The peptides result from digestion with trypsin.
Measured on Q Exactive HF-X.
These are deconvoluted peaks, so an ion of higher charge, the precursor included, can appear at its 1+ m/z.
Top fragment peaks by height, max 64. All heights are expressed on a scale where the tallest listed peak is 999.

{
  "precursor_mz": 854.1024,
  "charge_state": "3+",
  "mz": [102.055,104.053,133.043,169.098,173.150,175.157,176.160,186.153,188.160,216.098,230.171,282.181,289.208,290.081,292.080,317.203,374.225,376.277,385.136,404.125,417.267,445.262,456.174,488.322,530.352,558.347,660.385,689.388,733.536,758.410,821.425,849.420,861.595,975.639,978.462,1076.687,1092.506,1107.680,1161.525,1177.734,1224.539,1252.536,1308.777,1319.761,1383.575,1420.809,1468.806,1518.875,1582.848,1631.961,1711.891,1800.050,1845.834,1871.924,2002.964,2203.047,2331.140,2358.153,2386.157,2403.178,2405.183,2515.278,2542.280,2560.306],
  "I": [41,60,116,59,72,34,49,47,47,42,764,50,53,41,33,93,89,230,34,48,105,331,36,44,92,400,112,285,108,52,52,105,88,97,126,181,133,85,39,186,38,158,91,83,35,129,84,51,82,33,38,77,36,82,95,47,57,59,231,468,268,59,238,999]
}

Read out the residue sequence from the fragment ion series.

Converting the precursor at m/z 854.1024 (3+) to neutral mass gives 2559.285 Da.

y series from the C-terminal end, starting value H2O + H+ (19.018):
y1 376.277: +357.259 = K(+229.16)
y2 733.536: +357.259 = K(+229.16)
y3 861.595: +128.059 = Q
y4 975.639: +114.044 = N
y5 1076.687: +101.048 = T
y6 1177.734: +101.047 = T
y7 1308.777: +131.043 = M
y8 1468.806: +160.029 = C(+57.02)
y9 1582.848: +114.042 = N
y10 1711.891: +129.043 = E
y11 1871.924: +160.033 = C(+57.02)
y12 2002.964: +131.040 = M
From the last y ion up to MH+: 557.33 = a stretch of undetermined residues

b ladder, read from the N-terminal end, beginning with a proton (1.007):
b1 317.203: +316.196 = S with the terminal +229.16
b2 374.225: +57.022 = G
b3 445.262: +71.037 = A
b4 558.347: +113.085 = L/I
b5 689.388: +131.041 = M
b6 849.420: +160.032 = C(+57.02)
b7 978.462: +129.042 = E
b8 1092.506: +114.044 = N
b9 1252.536: +160.030 = C(+57.02)
b10 1383.575: +131.039 = M

Calculated mass 2559.289 Da; matched peptide (tmt)-SGAIMC(cam)ENC(cam)MTTNQK(tmt)K(tmt). These steps cannot tell L from I.

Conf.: 99%
Matched peaks:
| m/z | ion |
|---|---|
| 102.06 | immonium E |
| 104.05 | immonium M |
| 133.04 | immonium C(cam) |
| 216.10 | int(TN) |
| 230.17 | cleaved tag |
| 289.21 | a1 |
| 290.08 | int(C(cam)E) |
| 292.08 | int(MC(cam)) |
| 317.20 | b1 |
| 374.23 | b2 |
| 376.28 | y1 |
| 404.13 | int(C(cam)EN) |
| 417.27 | a3 |
| 445.26 | b3 |
| 488.32 | y4(2+) |
| 530.35 | a4 |
| 558.35 | b4 |
| 689.39 | b5 |
| 733.54 | y2 |
| 821.43 | a6 |
| 849.42 | b6 |
| 861.60 | y3 |
| 975.64 | y4 |
| 978.46 | b7 |
| 1076.69 | y5 |
| 1092.51 | b8 |
| 1177.73 | y6 |
| 1224.54 | a9 |
| 1252.54 | b9 |
| 1308.78 | y7 |
| 1383.58 | b10 |
| 1468.81 | y8 |
| 1582.85 | y9 |
| 1711.89 | y10 |
| 1871.92 | y11 |
| 2002.96 | y12 |
| 2560.31 | p |